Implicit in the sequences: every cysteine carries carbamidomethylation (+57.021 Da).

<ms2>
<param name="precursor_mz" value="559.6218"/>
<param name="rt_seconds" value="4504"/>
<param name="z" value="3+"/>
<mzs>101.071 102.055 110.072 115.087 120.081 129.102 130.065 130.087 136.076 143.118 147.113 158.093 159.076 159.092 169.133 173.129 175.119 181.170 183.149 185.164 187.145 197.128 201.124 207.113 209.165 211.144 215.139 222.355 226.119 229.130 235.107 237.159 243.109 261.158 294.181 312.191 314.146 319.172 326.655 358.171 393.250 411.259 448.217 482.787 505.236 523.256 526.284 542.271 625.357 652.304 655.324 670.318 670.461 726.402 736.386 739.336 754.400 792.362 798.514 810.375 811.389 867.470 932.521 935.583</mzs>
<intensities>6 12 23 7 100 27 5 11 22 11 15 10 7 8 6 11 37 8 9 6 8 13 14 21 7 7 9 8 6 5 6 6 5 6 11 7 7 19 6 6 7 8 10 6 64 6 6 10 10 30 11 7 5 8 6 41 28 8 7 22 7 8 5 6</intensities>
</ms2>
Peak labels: 175.119 y1+ +R; 319.172 y3+ +GS; 448.217 y4+ +E; 505.236 y5+ +G; 652.304 y6+ +F; 326.655 y6++; 739.336 y7+ +S; 810.375 y8+ +A; 197.128 b2+ +VP; 411.259 b4+ +LT; 625.357 b6+ +VD; 754.400 b7+ +E; 867.470 b8+ +I; 158.093 y1-NH3+; 792.362 y8-H2O+; 393.250 b4-H2O+; 736.386 b7-H2O+; 169.133 a2+; 726.402 a7+; 159.076 internal AS; 173.129 internal TV-CO; 183.149 internal PL-CO; 187.145 internal LT-CO; 201.124 internal TV; 207.113 internal SF-CO; 211.144 internal PL; 215.139 internal LT; 235.107 internal SF; 294.181 internal PLT-H2O; 312.191 internal PLT; 526.284 internal PLTVD; 655.324 internal PLTVDE; 102.055 imm(E); 120.081 imm(F)
Assignment: VPLTVDEIASFGEGSR (confidence 99%)
PTMs: none; Chemical formula: C73H117N19O26; Theoretical neutral mass: 1675.8417 Da; Mass error: +1.1 ppm; Intensity explained: 69%; Bond coverage: 11 of 15; Source protein: FYVE and coiled-coil domain-containing protein 1 (FYCO1, Q9BQS8); Order not shown by the fragments: V1-P2, L3-T4, V5-D6, G14-S15

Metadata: Derived from Homo sapiens. Sample conditions: material: liver tissue; method: LC-MS/MS, Q Exactive HF. Digestion: trypsin. Fragmentation | HCD.